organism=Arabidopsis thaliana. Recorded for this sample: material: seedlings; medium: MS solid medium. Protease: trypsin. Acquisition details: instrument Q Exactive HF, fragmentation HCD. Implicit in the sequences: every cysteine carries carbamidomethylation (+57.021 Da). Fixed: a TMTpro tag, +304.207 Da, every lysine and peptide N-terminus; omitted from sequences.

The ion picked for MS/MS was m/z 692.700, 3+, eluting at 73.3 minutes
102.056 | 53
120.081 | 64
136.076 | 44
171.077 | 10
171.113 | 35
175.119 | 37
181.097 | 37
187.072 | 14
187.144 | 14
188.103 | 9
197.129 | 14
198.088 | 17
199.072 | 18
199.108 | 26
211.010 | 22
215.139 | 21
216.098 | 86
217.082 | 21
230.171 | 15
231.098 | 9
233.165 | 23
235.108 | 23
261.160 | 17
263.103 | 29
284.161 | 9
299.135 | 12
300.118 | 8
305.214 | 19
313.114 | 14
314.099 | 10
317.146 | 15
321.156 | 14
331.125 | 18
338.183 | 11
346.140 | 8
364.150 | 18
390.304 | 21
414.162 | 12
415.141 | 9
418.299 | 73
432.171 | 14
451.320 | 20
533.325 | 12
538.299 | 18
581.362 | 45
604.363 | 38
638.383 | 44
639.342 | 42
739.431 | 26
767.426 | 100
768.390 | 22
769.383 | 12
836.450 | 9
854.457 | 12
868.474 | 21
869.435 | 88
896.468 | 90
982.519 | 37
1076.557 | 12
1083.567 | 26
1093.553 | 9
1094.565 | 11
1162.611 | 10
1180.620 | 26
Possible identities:
1. LYGEEPTLTETSLYR (secure, 99%)
Monoisotopic mass: 2075.0747 Da; Cleavages seen: 13 of 14; From protein: Protein PLASTID TRANSCRIPTIONALLY ACTIVE 12, chloroplastic (PTAC12, F4IHY7); Taxon: Arabidopsis thaliana; Stretches of unproven order: S12-L13
Assigned peaks: 102.056 immonium E | 136.076 immonium Y | 171.113 internal-PT-CO | 175.119 y_1 | 181.097 internal-PT-H2O | 187.072 internal-GE | 187.144 internal-TL-CO | 197.129 internal-TL-H2O | 199.108 internal-PT | 215.139 internal-TL | 231.098 internal-TE | 305.214 intact tag | 321.156 y_2-NH3 | 338.183 y_2 | 390.304 a_1 | 418.299 b_1 | 538.299 y_4 | 581.362 b_2 | 638.383 b_3 | 639.342 y_5 | 739.431 a_4 | 767.426 b_4 | 768.390 y_6 | 868.474 a_5 | 869.435 y_7 | 896.468 b_5 | 982.519 y_8 | 1076.557 b_7-H2O | 1083.567 y_9 | 1094.565 b_7 | 1162.611 y_10-H2O | 1180.620 y_10